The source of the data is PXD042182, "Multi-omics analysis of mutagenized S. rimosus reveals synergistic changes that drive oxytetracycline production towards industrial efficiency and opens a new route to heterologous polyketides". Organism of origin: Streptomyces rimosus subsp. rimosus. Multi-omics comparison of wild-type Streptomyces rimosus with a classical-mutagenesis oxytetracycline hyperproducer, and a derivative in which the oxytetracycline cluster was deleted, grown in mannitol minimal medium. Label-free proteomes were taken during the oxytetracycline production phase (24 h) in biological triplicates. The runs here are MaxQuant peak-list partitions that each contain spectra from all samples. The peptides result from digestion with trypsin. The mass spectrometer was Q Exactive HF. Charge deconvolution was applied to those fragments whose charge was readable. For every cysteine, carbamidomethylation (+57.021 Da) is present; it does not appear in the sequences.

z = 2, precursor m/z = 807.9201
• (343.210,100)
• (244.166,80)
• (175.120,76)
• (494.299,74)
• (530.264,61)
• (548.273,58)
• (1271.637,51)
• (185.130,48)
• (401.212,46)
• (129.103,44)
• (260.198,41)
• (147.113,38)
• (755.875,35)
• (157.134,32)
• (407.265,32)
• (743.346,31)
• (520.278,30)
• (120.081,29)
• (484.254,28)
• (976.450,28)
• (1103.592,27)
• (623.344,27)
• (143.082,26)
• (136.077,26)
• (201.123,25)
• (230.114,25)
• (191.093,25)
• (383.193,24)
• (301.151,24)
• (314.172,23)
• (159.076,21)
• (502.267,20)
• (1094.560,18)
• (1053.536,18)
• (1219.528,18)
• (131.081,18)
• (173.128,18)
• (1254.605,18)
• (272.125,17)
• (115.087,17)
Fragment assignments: 244.166 is y2 | 129.103 is y1-H2O | 147.113 is y1 | 755.875 is y14-NH3++ | 120.081 is imm. F | 1103.592 is y10 | 1254.605 is b12-H2O
Sequence: SVTSHPGQIFMSVPK
Posterior probability: 60%
Also possible: none in contention
Neutral mass: 1613.826 Da